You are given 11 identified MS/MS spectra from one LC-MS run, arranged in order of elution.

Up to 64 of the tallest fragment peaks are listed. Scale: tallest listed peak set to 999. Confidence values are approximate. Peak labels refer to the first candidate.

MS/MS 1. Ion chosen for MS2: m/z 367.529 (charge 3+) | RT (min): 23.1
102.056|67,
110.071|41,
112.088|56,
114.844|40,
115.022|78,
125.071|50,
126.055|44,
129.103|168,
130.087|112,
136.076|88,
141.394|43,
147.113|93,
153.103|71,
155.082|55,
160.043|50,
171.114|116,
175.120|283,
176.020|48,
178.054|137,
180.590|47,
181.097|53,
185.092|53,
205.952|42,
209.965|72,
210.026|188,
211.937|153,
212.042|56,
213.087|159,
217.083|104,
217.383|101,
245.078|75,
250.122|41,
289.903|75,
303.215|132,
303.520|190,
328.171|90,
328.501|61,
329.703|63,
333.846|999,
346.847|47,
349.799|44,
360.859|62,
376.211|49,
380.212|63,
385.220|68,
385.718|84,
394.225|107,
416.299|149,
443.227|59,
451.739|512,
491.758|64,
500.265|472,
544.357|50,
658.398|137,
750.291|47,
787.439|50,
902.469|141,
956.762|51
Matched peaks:
102.056,Imm-E
112.088,Imm-R-NH3
171.114,a2+
175.120,y1+
181.097,b2-H2O+
303.215,y2+
329.703,y5++
333.846,y8+++
385.220,y6-H2O++
394.225,y6++
416.299,y3+
443.227,y7-NH3++
451.739,y7++
500.265,y8++
544.357,y4+
658.398,y5+
787.439,y6+
902.469,y7+
Hits:
  TPDENQLKR (confident)
Mods: none; Calculated monoisotopic mass: 1099.5622 Da; Backbone bonds with an ion: 8 of 8; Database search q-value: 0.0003

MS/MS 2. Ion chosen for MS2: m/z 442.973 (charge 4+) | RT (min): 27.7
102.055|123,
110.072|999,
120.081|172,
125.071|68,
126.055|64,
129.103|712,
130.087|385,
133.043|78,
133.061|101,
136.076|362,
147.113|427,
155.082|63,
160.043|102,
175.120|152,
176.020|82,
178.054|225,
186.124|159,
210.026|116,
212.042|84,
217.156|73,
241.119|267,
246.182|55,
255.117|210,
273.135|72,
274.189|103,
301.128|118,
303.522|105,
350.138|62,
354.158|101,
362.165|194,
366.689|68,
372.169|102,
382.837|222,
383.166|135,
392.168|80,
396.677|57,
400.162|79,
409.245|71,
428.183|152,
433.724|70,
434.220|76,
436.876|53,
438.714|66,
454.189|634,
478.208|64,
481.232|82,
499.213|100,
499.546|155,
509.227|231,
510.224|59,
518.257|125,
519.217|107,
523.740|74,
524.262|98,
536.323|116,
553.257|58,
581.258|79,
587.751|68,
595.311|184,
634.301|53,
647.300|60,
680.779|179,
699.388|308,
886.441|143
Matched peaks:
102.055,Imm-E
110.072,Imm-H
120.081,Imm-F
175.120,y1+
274.189,y2+
433.724,b7-H2O++
434.220,b7-NH3++
438.714,p-NH3++++
518.257,y4+
553.257,y9-H2O++
647.300,y5+
Hits:
  KFEQIHTHTEDEVR (fairly confident)
Mods: none; Calculated monoisotopic mass: 1767.8540 Da; Backbone bonds with an ion: 4 of 13; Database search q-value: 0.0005

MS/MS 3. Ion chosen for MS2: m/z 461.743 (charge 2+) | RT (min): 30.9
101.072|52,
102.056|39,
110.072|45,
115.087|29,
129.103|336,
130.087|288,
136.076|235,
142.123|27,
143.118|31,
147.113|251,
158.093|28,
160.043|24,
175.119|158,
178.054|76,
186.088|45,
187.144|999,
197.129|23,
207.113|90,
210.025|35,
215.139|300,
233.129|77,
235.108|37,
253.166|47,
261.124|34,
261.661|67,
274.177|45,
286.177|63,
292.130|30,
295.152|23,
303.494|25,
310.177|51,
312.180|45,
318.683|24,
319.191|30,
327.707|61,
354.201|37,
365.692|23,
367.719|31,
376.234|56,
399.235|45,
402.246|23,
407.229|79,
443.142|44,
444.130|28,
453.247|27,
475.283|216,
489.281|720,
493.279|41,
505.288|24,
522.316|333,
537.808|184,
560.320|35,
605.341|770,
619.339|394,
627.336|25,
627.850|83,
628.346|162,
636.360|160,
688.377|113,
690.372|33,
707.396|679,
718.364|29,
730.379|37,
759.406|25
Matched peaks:
136.076,Imm-Y
158.093,y1-NH3+
175.119,y1+
207.113,a2+
235.108,b2+
292.130,b3+
402.246,y4+
560.320,y6+
688.377,y8+
759.406,y9+
Hits:
  YAGASALGGR (fairly confident)
Mods: none; Calculated monoisotopic mass: 921.4668 Da; Backbone bonds with an ion: 6 of 9; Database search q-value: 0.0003

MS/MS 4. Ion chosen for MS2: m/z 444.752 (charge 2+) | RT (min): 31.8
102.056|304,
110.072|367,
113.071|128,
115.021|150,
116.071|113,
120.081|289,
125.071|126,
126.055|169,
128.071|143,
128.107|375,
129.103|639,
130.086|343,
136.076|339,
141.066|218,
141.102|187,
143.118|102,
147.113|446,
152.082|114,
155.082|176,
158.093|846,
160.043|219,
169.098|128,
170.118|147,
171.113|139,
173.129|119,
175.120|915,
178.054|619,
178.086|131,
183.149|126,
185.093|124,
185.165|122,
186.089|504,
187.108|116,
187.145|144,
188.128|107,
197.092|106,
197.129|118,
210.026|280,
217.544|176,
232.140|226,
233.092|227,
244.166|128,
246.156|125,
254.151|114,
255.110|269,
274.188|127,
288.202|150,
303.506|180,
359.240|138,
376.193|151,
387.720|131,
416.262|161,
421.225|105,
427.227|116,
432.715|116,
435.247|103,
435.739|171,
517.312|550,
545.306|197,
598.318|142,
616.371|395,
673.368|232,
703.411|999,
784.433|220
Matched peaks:
158.093,a2+
175.120,y1+
186.089,b2+
246.156,y2+
255.110,b3-H2O+
359.240,y3+
387.720,y8++
416.262,y4+
435.739,p-H2O++
517.312,y5+
616.371,y6+
703.411,y7+
Hits:
  NASVTGLAR (confident)
Mods: none; Calculated monoisotopic mass: 887.4825 Da; Backbone bonds with an ion: 8 of 8; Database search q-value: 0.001

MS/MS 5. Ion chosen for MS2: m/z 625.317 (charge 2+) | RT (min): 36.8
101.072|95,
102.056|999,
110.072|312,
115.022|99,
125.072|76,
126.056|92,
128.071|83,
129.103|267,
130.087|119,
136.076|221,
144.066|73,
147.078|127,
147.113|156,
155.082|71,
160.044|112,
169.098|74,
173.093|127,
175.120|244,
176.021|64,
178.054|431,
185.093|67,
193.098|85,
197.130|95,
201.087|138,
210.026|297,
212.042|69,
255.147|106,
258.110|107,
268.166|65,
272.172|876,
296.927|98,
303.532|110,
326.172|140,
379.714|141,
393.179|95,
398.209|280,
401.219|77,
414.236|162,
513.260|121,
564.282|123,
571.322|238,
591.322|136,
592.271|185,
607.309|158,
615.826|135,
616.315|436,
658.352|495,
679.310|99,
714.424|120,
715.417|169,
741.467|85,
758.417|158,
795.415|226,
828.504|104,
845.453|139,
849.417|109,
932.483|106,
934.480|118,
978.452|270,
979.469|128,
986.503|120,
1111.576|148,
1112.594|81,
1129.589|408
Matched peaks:
101.072,Imm-Q
102.056,Imm-E
110.072,Imm-H
175.120,y1+
197.130,a2+
255.147,y2-NH3+
272.172,y2+
326.172,b3+
398.209,y7++
401.219,y3+
513.260,y9++
564.282,a5+
571.322,y5+
592.271,b5+
616.315,p-H2O++
658.352,y6+
679.310,b6+
795.415,y7+
849.417,b8+
978.452,b9+
Hits:
  (pyro)-QITEHSGIEPR (confident)
Mods: cyclisation to pyroglutamate on the N-terminus; Calculated monoisotopic mass: 1248.6099 Da; Backbone bonds with an ion: 8 of 10; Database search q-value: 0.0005

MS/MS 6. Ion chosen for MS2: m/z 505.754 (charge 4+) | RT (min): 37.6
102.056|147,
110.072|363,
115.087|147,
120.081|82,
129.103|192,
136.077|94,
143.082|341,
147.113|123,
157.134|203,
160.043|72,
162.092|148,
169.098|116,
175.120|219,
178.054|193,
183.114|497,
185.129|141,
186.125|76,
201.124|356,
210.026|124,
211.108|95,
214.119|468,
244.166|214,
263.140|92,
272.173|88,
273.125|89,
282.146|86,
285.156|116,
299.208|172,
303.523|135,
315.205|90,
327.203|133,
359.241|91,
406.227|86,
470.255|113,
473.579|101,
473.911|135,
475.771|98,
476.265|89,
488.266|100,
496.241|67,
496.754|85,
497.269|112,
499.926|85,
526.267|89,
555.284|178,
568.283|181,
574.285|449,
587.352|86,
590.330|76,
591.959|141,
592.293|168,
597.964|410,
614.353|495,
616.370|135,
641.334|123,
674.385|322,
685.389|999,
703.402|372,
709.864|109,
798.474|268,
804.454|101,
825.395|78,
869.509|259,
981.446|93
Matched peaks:
102.056,a1+
110.072,Imm-H
175.120,y1+
201.124,a2+
211.108,b2-H2O+
282.146,b3-H2O+
359.241,y3+
406.227,y7++
473.579,y13+++
473.911,y13+++ isotope
526.267,y15+++
555.284,y16+++
574.285,y17+++
587.352,y5+
597.964,y18+++
641.334,y12++
674.385,y6+
709.864,y13++
Hits:
  EVAGSGTHGDLNAHSIDLAR (confident)
Mods: none; Calculated monoisotopic mass: 2018.9770 Da; Backbone bonds with an ion: 11 of 19; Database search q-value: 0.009

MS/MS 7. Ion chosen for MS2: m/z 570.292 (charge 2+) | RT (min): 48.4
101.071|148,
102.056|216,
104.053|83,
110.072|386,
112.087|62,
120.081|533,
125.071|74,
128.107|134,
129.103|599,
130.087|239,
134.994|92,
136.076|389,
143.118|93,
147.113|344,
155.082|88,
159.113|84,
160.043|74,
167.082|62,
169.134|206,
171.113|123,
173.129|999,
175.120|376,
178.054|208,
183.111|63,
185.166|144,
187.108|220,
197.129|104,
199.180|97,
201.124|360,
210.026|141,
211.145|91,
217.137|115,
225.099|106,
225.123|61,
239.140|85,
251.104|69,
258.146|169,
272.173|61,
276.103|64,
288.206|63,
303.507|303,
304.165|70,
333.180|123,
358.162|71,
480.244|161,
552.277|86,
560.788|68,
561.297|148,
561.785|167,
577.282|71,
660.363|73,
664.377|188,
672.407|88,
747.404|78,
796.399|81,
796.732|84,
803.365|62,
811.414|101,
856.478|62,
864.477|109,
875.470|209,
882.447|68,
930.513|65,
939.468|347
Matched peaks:
102.056,Imm-E
104.053,Imm-M
120.081,Imm-F
129.103,y1-H2O+
130.087,y1-NH3+
147.113,y1+
173.129,a2+
183.111,b2-H2O+
201.124,b2+
258.146,b3+
276.103,internal GAM(ox)
333.180,y3+
480.244,y4+
561.297,p-H2O++
561.785,p-NH3++
664.377,y6+
811.414,y7+
875.470,y9-CH4SO+
882.447,y8+
939.468,y9+
Hits:
  SLGAM(ox)ALFGEK (confident)
Mods: oxidation on M5; Calculated monoisotopic mass: 1138.5692 Da; Backbone bonds with an ion: 7 of 10; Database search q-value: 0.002

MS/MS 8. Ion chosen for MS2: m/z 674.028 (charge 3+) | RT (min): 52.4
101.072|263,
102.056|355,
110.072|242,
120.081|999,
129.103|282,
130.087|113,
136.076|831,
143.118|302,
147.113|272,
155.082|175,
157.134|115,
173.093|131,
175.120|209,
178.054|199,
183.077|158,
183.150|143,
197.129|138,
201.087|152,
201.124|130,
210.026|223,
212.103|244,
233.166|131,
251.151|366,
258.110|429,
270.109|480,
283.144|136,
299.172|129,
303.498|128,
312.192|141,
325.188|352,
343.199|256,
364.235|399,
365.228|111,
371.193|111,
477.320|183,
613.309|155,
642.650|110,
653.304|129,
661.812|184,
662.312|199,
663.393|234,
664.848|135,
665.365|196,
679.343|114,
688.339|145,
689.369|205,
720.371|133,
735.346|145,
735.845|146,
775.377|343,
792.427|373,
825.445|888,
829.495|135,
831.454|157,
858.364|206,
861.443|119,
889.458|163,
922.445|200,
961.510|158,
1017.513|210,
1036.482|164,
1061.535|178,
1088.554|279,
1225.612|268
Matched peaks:
102.056,a1+
110.072,Imm-H
120.081,Imm-F
173.093,a2+
175.120,y1+
183.077,b2-H2O+
201.087,b2+
258.110,b3+
312.192,internal PIT
343.199,a4+
371.193,b4+
613.309,y12++
689.369,y6+
720.371,y14++
825.445,y16++
831.454,y8+
1017.513,y10+
1088.554,y11+
1225.612,y12+
Hits:
  EAGIPITIHAGEAAGPFNVR (confident)
Mods: none; Calculated monoisotopic mass: 2019.0538 Da; Backbone bonds with an ion: 10 of 19; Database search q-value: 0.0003

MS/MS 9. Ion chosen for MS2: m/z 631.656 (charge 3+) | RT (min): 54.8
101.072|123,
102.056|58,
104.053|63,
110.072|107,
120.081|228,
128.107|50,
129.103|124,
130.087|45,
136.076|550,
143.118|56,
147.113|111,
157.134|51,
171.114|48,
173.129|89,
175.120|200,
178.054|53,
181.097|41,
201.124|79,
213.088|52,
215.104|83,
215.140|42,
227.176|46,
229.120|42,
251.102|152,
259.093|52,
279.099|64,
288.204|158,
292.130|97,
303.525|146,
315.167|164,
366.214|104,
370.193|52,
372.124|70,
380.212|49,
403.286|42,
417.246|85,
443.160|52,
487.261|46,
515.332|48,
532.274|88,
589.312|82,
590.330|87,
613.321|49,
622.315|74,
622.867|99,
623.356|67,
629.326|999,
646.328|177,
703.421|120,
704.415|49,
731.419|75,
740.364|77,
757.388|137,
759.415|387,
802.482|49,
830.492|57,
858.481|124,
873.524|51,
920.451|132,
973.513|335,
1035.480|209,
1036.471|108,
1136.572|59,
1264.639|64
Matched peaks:
101.072,Imm-Q
102.056,Imm-E
120.081,Imm-F
136.076,Imm-Y
143.118,internal LG-CO
171.114,internal LG
175.120,y1+
213.088,internal PD
215.104,internal VD
251.102,internal DY-CO
279.099,internal DY
288.204,y2+
292.130,internal YQ
315.167,y5++
370.193,y6-H2O++
380.212,b7++
417.246,y3+
487.261,b9++
532.274,y4+
589.312,b5+
629.326,y5+
646.328,b6+
731.419,a7+
740.364,y6-NH3+
757.388,y6+
759.415,b7+
830.492,a8+
858.481,b8+
920.451,y7+
973.513,b9+
1035.480,y8+
1136.572,b10+
1264.639,b11+
Hits:
  GRDFLGLVDYQPDEIR (confident)
Mods: none; Calculated monoisotopic mass: 1891.9428 Da; Backbone bonds with an ion: 11 of 15; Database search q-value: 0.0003

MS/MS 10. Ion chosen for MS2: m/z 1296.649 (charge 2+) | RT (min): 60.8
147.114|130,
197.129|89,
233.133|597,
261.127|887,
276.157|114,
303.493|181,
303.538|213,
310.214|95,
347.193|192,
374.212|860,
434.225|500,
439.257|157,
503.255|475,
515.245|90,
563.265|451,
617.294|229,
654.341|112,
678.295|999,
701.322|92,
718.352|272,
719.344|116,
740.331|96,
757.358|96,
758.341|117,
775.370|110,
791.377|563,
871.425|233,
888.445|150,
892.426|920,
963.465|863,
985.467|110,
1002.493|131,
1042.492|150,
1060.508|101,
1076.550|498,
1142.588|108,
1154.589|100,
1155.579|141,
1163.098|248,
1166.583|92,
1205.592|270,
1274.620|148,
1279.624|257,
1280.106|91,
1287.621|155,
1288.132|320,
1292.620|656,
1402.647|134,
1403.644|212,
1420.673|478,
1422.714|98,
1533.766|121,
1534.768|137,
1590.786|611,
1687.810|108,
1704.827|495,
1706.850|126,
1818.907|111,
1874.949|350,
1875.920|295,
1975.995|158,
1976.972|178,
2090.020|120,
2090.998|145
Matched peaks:
147.114,y1+
197.129,b2-CH4SO+
233.133,a2+
261.127,b2+
276.157,y2+
310.214,b3-CH4SO+
347.193,y3+
374.212,b3+
434.225,y4+
439.257,b4-CH4SO+
503.255,b4+
563.265,y5+
617.294,b5+
678.295,y6+
701.322,b6-NH3+
718.352,b6+
757.358,b7-H2O+
758.341,b7-NH3+
775.370,b7+
791.377,y7+
871.425,b8-NH3+
888.445,b8+
892.426,y8+
963.465,y9+
985.467,b9-NH3+
1002.493,b9+
1042.492,b10-NH3+
1076.550,y10+
1166.583,y22++
1288.132,p-NH3++
1533.766,y14+
1534.768,y14+ isotope
1590.786,y15+
1687.810,y16-NH3+
1704.827,y16+
1874.949,y18+
1975.995,y19+
2090.020,y20+
Hits:
  M(ox)LIENTGLNGTQIDLATLDESAEK (confident)
Mods: oxidation on M1; Calculated monoisotopic mass: 2591.2636 Da; Backbone bonds with an ion: 19 of 23; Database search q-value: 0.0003

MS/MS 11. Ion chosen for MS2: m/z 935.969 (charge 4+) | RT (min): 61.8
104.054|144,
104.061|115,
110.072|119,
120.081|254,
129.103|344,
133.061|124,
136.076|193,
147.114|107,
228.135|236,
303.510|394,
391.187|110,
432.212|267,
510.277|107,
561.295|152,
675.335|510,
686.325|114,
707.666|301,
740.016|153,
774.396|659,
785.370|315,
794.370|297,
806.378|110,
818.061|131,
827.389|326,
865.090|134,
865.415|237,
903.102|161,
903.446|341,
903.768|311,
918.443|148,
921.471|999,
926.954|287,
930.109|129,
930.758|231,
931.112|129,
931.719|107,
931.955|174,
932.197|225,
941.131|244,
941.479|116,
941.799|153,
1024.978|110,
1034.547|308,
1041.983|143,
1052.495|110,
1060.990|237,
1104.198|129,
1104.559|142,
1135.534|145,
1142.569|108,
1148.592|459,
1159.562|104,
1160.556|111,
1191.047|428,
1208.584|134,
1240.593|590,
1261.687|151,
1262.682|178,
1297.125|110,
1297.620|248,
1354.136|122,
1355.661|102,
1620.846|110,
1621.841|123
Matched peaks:
104.054,Imm-M
110.072,Imm-H
120.081,Imm-F
129.103,y1-H2O+
136.076,Imm-Y
147.114,y1+
228.135,internal LN
391.187,y3+
432.212,b4+
561.295,y5+
675.335,y6+
707.666,b18+++
740.016,b19+++
774.396,y7+
794.370,b20+++
827.389,b21+++
865.090,b22+++
903.102,b23+++
903.446,y8-H2O+
921.471,y8+
931.719,p-NH3++++
1034.547,y9+
1052.495,b18-NH3++
1060.990,b18++
1148.592,y10+
1160.556,b30+++
1191.047,b20++
1240.593,b21++
1261.687,y11+
1262.682,y11+ isotope
1297.125,b22++
1297.620,b22++ isotope
1354.136,b23++
1620.846,y14+
1621.841,y14+ isotope
Hits:
  TSKDPDRAM(ox)M(ox)VLNYLHTDPYVINLFVNGIEDK (fairly confident)
Mods: oxidation on M9 and oxidation on M10; Calculated monoisotopic mass: 3739.8226 Da; Backbone bonds with an ion: 14 of 31; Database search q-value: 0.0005

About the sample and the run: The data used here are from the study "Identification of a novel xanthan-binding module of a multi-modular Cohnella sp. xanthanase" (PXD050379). Species sampled: Cohnella sp. The sample: strain: 56 VKM B-36720; genome: JAZDQE000000000; material: culture supernatant (secretome); extract: in-gel tryptic digest. The digesting enzyme was trypsin. Instrument and fragmentation method: Q Exactive HF, HCD.